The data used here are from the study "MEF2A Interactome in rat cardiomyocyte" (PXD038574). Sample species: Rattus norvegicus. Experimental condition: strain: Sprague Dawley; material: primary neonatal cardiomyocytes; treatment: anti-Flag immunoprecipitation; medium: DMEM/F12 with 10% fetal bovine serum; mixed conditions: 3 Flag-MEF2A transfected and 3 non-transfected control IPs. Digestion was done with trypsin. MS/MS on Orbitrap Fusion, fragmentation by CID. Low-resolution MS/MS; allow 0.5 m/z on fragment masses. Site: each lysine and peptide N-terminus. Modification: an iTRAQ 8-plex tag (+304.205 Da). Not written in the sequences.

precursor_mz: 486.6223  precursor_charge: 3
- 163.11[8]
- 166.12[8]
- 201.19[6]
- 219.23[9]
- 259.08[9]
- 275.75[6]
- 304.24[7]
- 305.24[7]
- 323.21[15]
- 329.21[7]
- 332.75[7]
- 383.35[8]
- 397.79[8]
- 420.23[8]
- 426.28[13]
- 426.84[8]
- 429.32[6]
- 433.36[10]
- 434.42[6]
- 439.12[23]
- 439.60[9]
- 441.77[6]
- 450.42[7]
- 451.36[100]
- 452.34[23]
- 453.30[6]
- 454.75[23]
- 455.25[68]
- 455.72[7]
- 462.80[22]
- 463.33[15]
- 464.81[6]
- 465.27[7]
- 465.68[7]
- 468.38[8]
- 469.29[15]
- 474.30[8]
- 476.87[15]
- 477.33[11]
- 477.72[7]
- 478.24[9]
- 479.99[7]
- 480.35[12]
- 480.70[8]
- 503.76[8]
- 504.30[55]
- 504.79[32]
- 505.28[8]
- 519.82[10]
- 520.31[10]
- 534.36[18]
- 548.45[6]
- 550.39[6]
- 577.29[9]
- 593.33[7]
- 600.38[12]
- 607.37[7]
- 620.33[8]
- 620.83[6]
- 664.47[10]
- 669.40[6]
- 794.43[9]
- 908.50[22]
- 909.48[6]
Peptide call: GATPYGGVK
Certainty: 99%
Formula: C52[13C]14H108N16[15N]2O18 | Calculated monoisotopic mass: 1456.8499 Da | Precursor mass error: -3.3 ppm | Bonds covered: 5 of 8 | From protein: Acetyl-CoA acetyltransferase, mitochondrial (Acat1, P17764) | Precursor neutral mass: 1456.845 Da | Order taken from the database: G1-T3, P4-Y5
Assigned peaks: y1 at 451.36; y2 at 550.39; y2++ at 275.75; y3 at 607.37; y3++ at 304.24; y4 at 664.47; y4++ at 332.75; y6++ at 462.80; b3 at 534.36; b5 at 794.43; b5++ at 397.79; b6++ at 426.28; b7 at 908.50; b7++ at 454.75; b8++ at 504.30; b2 or y1-H2O at 433.36; p-H2O+++ at 480.70; y1 isotope at 452.34; b7 isotope at 909.48